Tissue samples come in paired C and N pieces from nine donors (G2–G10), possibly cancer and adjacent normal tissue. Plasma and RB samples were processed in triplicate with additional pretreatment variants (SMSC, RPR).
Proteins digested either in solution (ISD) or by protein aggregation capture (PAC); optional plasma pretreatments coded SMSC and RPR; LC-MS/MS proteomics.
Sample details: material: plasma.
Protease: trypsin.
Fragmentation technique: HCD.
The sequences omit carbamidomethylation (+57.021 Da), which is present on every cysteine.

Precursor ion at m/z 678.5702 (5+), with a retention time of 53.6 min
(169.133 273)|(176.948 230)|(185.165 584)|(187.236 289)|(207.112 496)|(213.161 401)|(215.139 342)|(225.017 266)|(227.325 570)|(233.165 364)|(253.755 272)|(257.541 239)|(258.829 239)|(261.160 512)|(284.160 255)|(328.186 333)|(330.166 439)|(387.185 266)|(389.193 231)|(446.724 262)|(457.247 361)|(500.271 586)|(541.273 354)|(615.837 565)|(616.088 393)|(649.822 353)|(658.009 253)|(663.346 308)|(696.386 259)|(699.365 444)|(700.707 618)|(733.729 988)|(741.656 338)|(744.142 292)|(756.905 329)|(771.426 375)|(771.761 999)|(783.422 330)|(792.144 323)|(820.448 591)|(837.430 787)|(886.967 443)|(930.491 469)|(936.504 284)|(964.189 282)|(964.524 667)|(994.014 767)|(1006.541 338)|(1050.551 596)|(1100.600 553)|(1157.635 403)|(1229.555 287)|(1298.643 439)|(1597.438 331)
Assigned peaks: 185.165 -> int(LV-CO), 213.161 -> int(LV), 215.139 -> b2, 233.165 -> int(FL-CO), 261.160 -> int(FL), 284.160 -> int(PVS), 328.186 -> int(VLD), 330.166 -> b3, 387.185 -> y4-NH3, 500.271 -> b5, 541.273 -> y5, 649.822 -> y11++, 696.386 -> b7, 699.365 -> y12++, 700.707 -> y18+++, 733.729 -> y19+++, 771.426 -> y20+++, 771.761 -> y20+++ isotope, 783.422 -> b8, 820.448 -> y21+++, 837.430 -> y14++, 886.967 -> y15++, 930.491 -> b9, 936.504 -> y16++, 994.014 -> y17++, 1006.541 -> y9, 1050.551 -> y18++, 1298.643 -> y11
Sequences that fit: {"LTDVAPVSFFLVLDVVYLVYESKHLHEGAK": "very high, 99%"}
Modified residues: none
Theoretical neutral mass: 3387.8119 Da
Precursor mass error: +0.8 ppm
Backbone bonds with an ion: 17 of 29
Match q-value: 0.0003